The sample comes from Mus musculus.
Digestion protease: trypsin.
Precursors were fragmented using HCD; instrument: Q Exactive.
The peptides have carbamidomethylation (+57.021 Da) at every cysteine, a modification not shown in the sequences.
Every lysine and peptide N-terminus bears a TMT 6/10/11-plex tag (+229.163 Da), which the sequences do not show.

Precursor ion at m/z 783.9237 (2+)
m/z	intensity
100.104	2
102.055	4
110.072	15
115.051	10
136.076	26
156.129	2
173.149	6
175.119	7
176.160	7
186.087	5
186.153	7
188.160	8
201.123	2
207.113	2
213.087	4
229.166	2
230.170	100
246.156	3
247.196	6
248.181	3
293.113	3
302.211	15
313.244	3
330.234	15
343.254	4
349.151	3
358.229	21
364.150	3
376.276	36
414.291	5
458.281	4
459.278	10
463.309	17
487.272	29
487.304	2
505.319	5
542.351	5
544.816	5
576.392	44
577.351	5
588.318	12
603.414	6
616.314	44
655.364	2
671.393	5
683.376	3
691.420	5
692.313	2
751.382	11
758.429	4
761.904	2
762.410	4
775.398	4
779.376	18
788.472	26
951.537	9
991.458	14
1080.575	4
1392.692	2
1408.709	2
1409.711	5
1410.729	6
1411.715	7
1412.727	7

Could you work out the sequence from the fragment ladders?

The neutral mass is 1565.833 Da for the 2+ precursor at m/z 783.9237.

We read the y series from the C-terminus, starting from water plus a proton (19.018):
y1 376.276: +357.258 = K(+229.16)
y2 463.309: +87.033 = S
y3 576.392: +113.083 = L/I
y4 691.420: +115.028 = D
y5 788.472: +97.052 = P
y6 951.537: +163.065 = Y
y7 1080.575: +129.038 = E
Remaining mass between the last y ion and MH+: 486.27 = a gap, perhaps A + W, or C(+57.02) + P, or E + Q, after taking off the terminal +229.16

Reading from the N-terminal end, the b series starts at a proton (1.007):
b1 358.229: +357.222 = Q with the terminal +229.16
b2 487.272: +129.043 = E
b3 616.314: +129.042 = E
b4 779.376: +163.062 = Y
b6 991.458: +212.082 = a gap, perhaps D + P
From: last b ion; to: whole peptide (MH+ - H2O); difference: 557.37 = an unread stretch

This spectrum was matched to QEEYPDLSK, which has a computed mass of 1565.834 Da. The masses do not tell L from I, so that choice is not read from the ladders.

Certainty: confident, 99%
Fragment assignments: E immonium at 102.055, Y immonium at 136.076, int. LS at 201.123, int. PD at 213.087, cleaved tag at 230.170, int. EY at 293.113, a_1 at 330.234, b_1 at 358.229, y_1 at 376.276, a_2 at 459.278, y_2 at 463.309, b_2 at 487.272, y_3 at 576.392, a_3 at 588.318, b_3 at 616.314, y_4 at 691.420, a_4 at 751.382, b_4 at 779.376, y_5 at 788.472, y_6 at 951.537, b_6 at 991.458, y_7 at 1080.575